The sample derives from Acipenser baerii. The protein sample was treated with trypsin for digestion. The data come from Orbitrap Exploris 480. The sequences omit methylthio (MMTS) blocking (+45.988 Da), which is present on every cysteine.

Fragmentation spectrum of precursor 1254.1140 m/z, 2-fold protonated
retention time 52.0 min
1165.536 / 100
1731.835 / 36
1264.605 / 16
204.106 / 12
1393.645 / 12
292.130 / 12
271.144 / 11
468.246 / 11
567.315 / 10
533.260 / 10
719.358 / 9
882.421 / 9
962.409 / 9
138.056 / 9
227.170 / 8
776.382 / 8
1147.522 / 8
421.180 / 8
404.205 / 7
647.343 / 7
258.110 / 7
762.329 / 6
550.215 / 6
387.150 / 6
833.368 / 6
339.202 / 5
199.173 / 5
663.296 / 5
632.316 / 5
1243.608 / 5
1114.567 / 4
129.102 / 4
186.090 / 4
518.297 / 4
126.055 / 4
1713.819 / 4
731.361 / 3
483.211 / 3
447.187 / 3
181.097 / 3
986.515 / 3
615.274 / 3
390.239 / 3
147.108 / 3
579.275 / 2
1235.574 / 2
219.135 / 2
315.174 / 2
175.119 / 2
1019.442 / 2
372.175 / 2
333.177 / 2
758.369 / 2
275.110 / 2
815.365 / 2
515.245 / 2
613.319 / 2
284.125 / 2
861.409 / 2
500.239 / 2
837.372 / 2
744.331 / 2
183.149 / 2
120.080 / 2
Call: LLYQEEPLQEVPGEYSVEAEGK
Chance of being right: 0.99
Modifications: none
Calculated monoisotopic mass: 2506.2115 Da
Protein match: Alpha-2-macroglobulin-like protein 1 isoform X1 (A2ML1, A0AAD8CDQ7)
Measured neutral mass: 2506.213 Da
Fragment assignments: 333.18 (y3); 533.26 (y5); 632.32 (y6); 719.36 (y7); 882.42 (y8); 1165.54 (y11); 1264.61 (y12); 1393.65 (y13); 1731.84 (y16); 390.24 (b3); 518.30 (b4); 647.34 (b5); 776.38 (b6); 986.52 (b8); 1114.57 (b9); 1243.61 (b10); 129.10 (y1-H2O); 515.25 (y5-H2O); 1147.52 (y11-H2O); 1713.82 (y16-H2O); 758.37 (b6-H2O); 258.11 (internal-QE); 284.13 (internal-PGE); 292.13 (internal-YQ); 339.20 (internal-PLQ); 387.15 (internal-QEE); 447.19 (internal-PGEY); 468.25 (internal-EPLQ); 550.22 (internal-YQEE); 567.32 (internal-PLQEV)